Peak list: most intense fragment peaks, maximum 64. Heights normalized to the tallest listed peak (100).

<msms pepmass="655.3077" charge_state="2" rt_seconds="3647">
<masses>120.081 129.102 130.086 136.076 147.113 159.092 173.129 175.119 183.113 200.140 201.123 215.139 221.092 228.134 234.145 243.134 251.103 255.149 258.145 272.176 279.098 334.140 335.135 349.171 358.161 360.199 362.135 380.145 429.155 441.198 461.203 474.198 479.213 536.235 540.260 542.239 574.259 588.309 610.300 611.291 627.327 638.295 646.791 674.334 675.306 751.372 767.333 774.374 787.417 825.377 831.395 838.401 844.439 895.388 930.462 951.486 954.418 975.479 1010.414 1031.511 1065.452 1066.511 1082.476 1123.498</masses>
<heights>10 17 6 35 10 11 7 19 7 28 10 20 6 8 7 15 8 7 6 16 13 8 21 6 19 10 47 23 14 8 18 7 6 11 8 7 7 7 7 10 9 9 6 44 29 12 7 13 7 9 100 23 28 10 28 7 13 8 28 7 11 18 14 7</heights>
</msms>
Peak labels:
- 175.119: y1 +R
- 574.259: y4 +MMH
- 675.306: y5 +T
- 774.374: y6 +V
- 831.395: y7 +G
- 930.462: y8 +V
- 1031.511: y9 +T
- 279.098: b2 +(fo)-SY
- 380.145: b3 +T
- 479.213: b4 +V
- 536.235: b5 +G
- 362.135: b3-18
- 461.203: b4-18
- 251.103: a2
- 646.791: precursor-17(2+)
- 258.145: internal TVG
- 136.076: Y immonium
Putative peptide: (fo)-SYTVGVTMMHR (confidence 50%); alternatively S(fo)YTVGVTMMHR (confidence 35%)
These differ only in where the modification sits.
Neutral mass: 1308.601 Da

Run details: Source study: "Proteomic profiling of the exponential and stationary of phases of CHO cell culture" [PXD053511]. The sample comes from Cricetulus griseus. The sample: strain: CHO-K1GS (non-antibody producing); material: cell pellet; medium: CD FortiCHO with 4 mM L-glutamine; treatment: cycloheximide before harvest; dose: 100 µg/ml for 5 min; time: 96 h (exponential phase). The digest was prepared with trypsin. Fragmentation by HCD; spectra measured on Orbitrap Eclipse.